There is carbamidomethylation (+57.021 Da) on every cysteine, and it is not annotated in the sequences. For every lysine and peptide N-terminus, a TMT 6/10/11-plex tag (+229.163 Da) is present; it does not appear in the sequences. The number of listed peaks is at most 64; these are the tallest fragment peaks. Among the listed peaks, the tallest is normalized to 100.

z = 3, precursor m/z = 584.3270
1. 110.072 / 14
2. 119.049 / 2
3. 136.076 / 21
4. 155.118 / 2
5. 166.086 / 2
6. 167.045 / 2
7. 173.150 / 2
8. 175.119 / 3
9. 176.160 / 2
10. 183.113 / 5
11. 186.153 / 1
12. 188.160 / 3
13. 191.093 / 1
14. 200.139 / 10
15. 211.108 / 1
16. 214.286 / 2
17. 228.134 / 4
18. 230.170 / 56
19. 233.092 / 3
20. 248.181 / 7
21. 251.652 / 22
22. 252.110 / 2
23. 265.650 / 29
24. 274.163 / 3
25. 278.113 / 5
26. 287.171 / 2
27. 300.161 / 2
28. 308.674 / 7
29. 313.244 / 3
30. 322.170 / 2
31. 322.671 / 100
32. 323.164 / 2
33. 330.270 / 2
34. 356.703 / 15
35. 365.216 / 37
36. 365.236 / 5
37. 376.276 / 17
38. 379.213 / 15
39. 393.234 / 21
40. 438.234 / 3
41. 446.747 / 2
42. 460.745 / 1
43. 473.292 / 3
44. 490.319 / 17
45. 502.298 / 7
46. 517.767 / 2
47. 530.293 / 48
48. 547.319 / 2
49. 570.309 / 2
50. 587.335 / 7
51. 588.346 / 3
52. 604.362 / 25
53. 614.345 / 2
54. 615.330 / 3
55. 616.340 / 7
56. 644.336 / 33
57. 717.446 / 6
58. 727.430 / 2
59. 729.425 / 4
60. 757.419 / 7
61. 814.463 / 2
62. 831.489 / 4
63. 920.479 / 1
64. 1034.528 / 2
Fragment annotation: 110.072 [imm(H)] | 136.076 [imm(Y)] | 200.139 [internal NI-CO] | 228.134 [internal NI] | 230.170 [intact tag] | 252.110 [internal HN] | 265.650 [b2++] | 278.113 [internal YN] | 322.671 [b3++] | 365.236 [a1] | 376.276 [y1] | 379.213 [b4++] | 393.234 [b1] | 460.745 [b5++] | 473.292 [y2-NH3] | 490.319 [y2] | 502.298 [a2] | 517.767 [b6++] | 530.293 [b2] | 587.335 [y3-NH3] | 604.362 [y3] | 616.340 [a3] | 644.336 [b3] | 717.446 [y4] | 729.425 [a4] | 757.419 [b4] | 814.463 [y5-NH3] | 831.489 [y5] | 920.479 [b5] | 1034.528 [b6]
ID: YHNIYNINNK 0.99
PTMs: only the fixed ones; Chemical formula: C74[13C]8H125N19[15N]2O21; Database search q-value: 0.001; Precursor neutral mass: 1749.959 Da; Residues whose order the peaks leave open: none

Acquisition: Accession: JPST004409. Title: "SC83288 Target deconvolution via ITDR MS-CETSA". Sample origin: Plasmodium falciparum. Conditions of this sample: run type: fraction series; material: live cells; treatment: SC83288 dose series and vehicle (DMSO); thermal challenge temperature: 37 °C; TMT channels: 10-point SC83288 concentration range and DMSO; fraction: 8. Digest: trypsin. Instrument: Q Exactive (fragmentation by HCD).